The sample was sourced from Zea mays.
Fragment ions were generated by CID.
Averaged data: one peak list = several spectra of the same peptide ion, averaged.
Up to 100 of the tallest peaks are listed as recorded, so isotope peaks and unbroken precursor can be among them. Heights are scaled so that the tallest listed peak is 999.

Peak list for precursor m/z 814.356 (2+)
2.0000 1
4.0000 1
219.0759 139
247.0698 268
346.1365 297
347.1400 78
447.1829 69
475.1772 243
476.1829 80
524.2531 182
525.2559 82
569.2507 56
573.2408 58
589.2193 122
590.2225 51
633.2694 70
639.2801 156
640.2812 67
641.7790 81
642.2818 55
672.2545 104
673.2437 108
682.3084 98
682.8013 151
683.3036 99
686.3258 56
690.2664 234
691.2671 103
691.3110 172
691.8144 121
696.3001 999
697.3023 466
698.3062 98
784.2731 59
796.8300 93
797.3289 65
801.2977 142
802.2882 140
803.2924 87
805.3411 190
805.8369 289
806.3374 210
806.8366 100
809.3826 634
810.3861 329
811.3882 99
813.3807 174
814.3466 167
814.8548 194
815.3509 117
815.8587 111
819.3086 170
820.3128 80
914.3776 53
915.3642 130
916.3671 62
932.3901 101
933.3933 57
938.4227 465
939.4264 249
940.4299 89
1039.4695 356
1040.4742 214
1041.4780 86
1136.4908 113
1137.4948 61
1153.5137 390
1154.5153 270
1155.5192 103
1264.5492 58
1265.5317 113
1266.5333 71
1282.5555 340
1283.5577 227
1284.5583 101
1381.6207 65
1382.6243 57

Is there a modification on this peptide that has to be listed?
Nope.

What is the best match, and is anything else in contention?
DMVENTEIGDWYR - 0.99

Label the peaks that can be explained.
524.2531 [y3], 639.2801 [y4], 696.3001 [y5], 809.3826 [y6], 938.4227 [y7], 1039.4695 [y8], 1153.5137 [y9], 1282.5555 [y10], 641.7790 [y10^2], 1381.6207 [y11], 691.3110 [y11^2], 247.0698 [b2], 346.1365 [b3], 475.1772 [b4], 589.2193 [b5], 690.2664 [b6], 819.3086 [b7], 932.3901 [b8], 1136.4908 [y9-17], 1264.5492 [y10-18], 1265.5317 [y10-17], 633.2694 [y10-17^2], 682.3084 [y11-18^2], 682.8013 [y11-17^2], 672.2545 [b6-18], 673.2437 [b6-17], 801.2977 [b7-18], 802.2882 [b7-17], 914.3776 [b8-18], 915.3642 [b8-17], 219.0759 [a2], 447.1829 [a4], 805.3411 [parent-18^2], 805.8369 [parent-17^2], 814.3466 [parent^2], 347.1400 [b3 M+1], 476.1829 [b4 M+1], 525.2559 [y3 M+1], 590.2225 [b5 M+1], 640.2812 [y4 M+1], 642.2818 [y10^2 M+1], 683.3036 [y11-17^2 M+1], 691.2671 [b6 M+1], 691.8144 [y11^2 M+1], 697.3023 [y5 M+1], 698.3062 [y5 M+2], 803.2924 [b7-17 M+1], 806.3374 [parent-17^2 M+1], 806.8366 [parent-17^2 M+2], 810.3861 [y6 M+1], 811.3882 [y6 M+2], 814.8548 [parent^2 M+1], 815.3509 [parent^2 M+2], 815.8587 [parent^2 M+3], 820.3128 [b7 M+1], 916.3671 [b8-17 M+1], 933.3933 [b8 M+1], 939.4264 [y7 M+1], 940.4299 [y7 M+2], 1040.4742 [y8 M+1], 1041.4780 [y8 M+2], 1137.4948 [y9-17 M+1], 1154.5153 [y9 M+1], 1155.5192 [y9 M+2], 1266.5333 [y10-17 M+1], 1283.5577 [y10 M+1], 1284.5583 [y10 M+2], 1382.6243 [y11 M+1]

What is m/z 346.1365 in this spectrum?
At m/z 346.1365: b3, corresponding to the first 3 residues (DMV), charge 1+.

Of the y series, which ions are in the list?
y3, y4, y5, y6, y7, y8, y9, y10 and y11.

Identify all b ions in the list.
b2, b3, b4, b5, b6, b7 and b8.

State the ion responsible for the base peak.
The identity of the m/z 696.3001 peak is y5: the last 5 residues (GDWYR), charge 1+.